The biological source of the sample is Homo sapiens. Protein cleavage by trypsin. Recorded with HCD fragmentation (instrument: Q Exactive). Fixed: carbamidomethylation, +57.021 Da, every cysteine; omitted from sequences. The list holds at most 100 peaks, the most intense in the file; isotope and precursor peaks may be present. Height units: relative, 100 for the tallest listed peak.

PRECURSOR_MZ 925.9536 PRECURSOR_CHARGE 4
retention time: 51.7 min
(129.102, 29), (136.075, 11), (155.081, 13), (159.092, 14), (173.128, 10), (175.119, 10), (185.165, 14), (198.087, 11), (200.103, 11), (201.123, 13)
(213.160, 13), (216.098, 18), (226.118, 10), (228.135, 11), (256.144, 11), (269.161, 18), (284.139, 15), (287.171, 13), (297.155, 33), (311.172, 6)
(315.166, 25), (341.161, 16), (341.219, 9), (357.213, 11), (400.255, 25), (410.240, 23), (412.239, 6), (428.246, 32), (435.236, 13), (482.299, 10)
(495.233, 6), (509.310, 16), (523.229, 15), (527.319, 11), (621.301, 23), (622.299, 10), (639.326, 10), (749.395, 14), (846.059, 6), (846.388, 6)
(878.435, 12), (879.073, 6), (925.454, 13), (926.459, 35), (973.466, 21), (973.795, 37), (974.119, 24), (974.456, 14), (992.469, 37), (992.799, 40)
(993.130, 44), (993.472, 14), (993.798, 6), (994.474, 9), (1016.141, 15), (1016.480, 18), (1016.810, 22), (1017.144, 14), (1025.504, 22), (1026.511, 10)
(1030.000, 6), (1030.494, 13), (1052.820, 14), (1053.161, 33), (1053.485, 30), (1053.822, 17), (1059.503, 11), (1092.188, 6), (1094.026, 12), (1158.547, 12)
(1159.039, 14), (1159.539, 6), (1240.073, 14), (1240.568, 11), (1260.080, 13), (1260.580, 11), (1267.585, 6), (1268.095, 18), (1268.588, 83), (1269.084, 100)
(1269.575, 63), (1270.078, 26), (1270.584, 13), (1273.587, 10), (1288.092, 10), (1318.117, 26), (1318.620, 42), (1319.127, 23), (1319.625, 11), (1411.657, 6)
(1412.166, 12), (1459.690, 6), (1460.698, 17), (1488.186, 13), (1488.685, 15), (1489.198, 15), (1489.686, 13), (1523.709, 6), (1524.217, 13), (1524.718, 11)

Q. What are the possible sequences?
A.
#1 AGSVLVQAGPWVGYEQANCKGEQFVFEKGEYPR	99%

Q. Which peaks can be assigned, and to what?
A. 1269.084 (y21²⁺ isotope), 1268.588 (y21²⁺), 993.130 (y25³⁺ 2nd isotope), 1318.620 (y22²⁺ isotope), 992.799 (y25³⁺ isotope), 973.795 (y24³⁺ isotope), 992.469 (y25³⁺), 297.155 (b4-H2O), 428.246 (b5), 1318.117 (y22²⁺), 315.166 (b4), 400.255 (a5), 410.240 (b5-H2O), 621.301 (y5), 1319.127 (y22²⁺ 2nd isotope), 1016.810 (y26³⁺ 2nd isotope), 1025.504 (y8), 973.466 (y24³⁺), 216.098 (b3), 1016.480 (y26³⁺ isotope), 341.161 (int(GPW)), 509.310 (b6-H2O), 1016.141 (y26³⁺), 284.139 (int(PW)), 1488.685 (y25²⁺ isotope), 1489.198 (y25²⁺ 2nd isotope), 1017.144 (y26³⁺ 3rd isotope), 1240.073 (y20²⁺), 1159.039 (y19²⁺ isotope), 159.092 (immonium W), 993.472 (y25³⁺ 3rd isotope), 749.395 (y6), 185.165 (int(VL-CO)), 1524.217 (y26²⁺ isotope), 1489.686 (y25²⁺ 3rd isotope), 1260.080 (y21-NH3²⁺), 435.236 (y3), 1488.186 (y25²⁺), 213.160 (int(VL)), 1030.494 (y17²⁺ isotope), 287.171 (a4), 155.081 (int(GP)), 1158.547 (y19²⁺), 1412.166 (b26²⁺), 878.435 (y7), 1094.026 (y18²⁺), 1260.580 (y21-NH3²⁺ isotope), 1319.625 (y22²⁺ 3rd isotope), 1524.718 (y26²⁺ 2nd isotope), 1240.568 (y20²⁺ isotope), 136.075 (immonium Y), 527.319 (b6), 256.144 (int(PW-CO)), 228.135 (int(VQ)), 357.213 (int(GSVL)), 198.087 (b3-H2O), 200.103 (int(QA)), 622.299 (y5 isotope), 1026.511 (y8 isotope), 175.119 (y1), 226.118 (int(AGP)), 341.219 (int(LVQ)), 846.059 (y21³⁺), 846.388 (y21³⁺ isotope), 1459.690 (y24²⁺), 1523.709 (y26²⁺), 1030.000 (y17²⁺), 1159.539 (y19²⁺ 2nd isotope), 879.073 (y22³⁺)

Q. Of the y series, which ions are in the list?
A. y1, y3, y5, y6, y7, y8, y17, y18, y19, y20, y21, y22, y24, y25 and y26.

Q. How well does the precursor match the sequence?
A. Using the theoretical m/z of 925.9518, one obtains an error of +2.0 ppm.